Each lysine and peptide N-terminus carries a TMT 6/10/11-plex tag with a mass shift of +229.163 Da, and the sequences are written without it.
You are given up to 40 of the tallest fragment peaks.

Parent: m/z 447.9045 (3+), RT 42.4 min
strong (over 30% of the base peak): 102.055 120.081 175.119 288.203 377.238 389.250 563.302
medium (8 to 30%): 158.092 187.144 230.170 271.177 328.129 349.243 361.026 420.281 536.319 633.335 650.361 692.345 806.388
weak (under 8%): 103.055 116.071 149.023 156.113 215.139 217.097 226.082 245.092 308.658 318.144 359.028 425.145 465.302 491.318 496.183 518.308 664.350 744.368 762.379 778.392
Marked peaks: 175.12 y1 +R; 288.20 y2 +L; 389.25 y3 +T; 536.32 y4 +F; 650.36 y5 +N; 377.24 b1 +F; 563.30 b3 +AD; 692.35 b4 +E; 806.39 b5 +N; 158.09 y1-NH3; 271.18 y2-NH3; 518.31 y4-H2O; 633.34 y5-NH3; 762.38 y6-NH3; 349.24 a1; 420.28 a2; 664.35 a4; 778.39 a5; 187.14 internal TL-CO; 215.14 internal TL; 102.06 Imm-E; 120.08 Imm-F; 230.17 cleaved tag
Best hit: FADENFTLR
ID confidence: 99%
Modifications: only the fixed ones
Calculated monoisotopic mass: 1340.6928 Da
Matched intensity: 86%
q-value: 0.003
Protein match: Peptidyl-prolyl cis-trans isomerase (F5ANJ0)
Precursor neutral mass: 1340.692 Da
Residues the ladder does not order: A2-D3

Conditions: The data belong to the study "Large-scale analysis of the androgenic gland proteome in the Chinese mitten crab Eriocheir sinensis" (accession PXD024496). The biological source of the sample is Eriocheir sinensis. Sample details: material: androgenic gland. Cleaved with trypsin. The instrument was Q Exactive HF, and the fragmentation method was HCD.